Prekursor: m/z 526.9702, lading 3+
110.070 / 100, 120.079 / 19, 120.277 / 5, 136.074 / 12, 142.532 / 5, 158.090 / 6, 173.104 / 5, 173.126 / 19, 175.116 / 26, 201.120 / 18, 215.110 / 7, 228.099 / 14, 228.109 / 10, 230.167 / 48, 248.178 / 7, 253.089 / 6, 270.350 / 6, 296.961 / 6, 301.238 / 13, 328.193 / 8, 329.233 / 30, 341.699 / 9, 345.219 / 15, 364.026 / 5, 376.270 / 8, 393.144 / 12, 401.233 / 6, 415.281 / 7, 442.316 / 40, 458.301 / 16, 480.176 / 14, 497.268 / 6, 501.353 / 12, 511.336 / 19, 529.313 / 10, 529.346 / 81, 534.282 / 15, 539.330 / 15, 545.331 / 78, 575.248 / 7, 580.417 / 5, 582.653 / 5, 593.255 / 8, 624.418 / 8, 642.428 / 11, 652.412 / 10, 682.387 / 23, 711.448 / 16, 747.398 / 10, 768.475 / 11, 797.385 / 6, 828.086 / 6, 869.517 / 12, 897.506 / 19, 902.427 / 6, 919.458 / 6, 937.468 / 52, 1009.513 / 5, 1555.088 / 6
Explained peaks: y(1)+ +R (175.12), y(3)+ +IG (345.22), y(4)+ +I (458.30), y(5)+ +S (545.33), y(6)+ +H (682.39), y(6)++ (341.70), y(9)+ +S[Dehydrated]GE (937.47), b(1)+ +[TMT6plex]-V (329.23), b(2)+ +I (442.32), b(3)+ +S (529.35), b(4)+ +L (642.43), b(5)+ +S[Dehydrated] (711.45), b(6)+ +G (768.48), b(7)+ +E (897.51), y(1)-NH3+ (158.09), y(2)-NH3+ (215.11), y(3)-NH3+ (328.19), y(9)-H2O+ (919.46), b(3)-H2O+ (511.34), b(4)-H2O+ (624.42), a(1)+ (301.24), a(3)+ (501.35), a(7)+ (869.52), internal-IS-CO (173.13), internal-IS (201.12), internal-S[Dehydrated]GEH (393.14), imm H (110.07), cleaved tag (230.17)
Top candidate: [TMT6plex]-VISLS[Dehydrated]GEHSIIGR
Conf.: moderate
Alternatives: [TMT6plex]-VISLSGE[Dehydrated]HSIIGR (very low)
Source protein: Superoxide dismutase [Cu-Zn] (Sod1, P08228) | Measured neutral mass: 1577.889 Da

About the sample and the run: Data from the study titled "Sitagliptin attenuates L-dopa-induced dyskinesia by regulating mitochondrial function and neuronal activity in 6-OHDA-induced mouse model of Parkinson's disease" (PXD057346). The sample is from Mus musculus. The sample: run type: fraction series; material: striatum; mixed conditions: vehicle + L-dopa and sitagliptin + L-dopa; fraction: fraction 07. Proteolysis: trypsin. Setup: Orbitrap Exploris 240, HCD.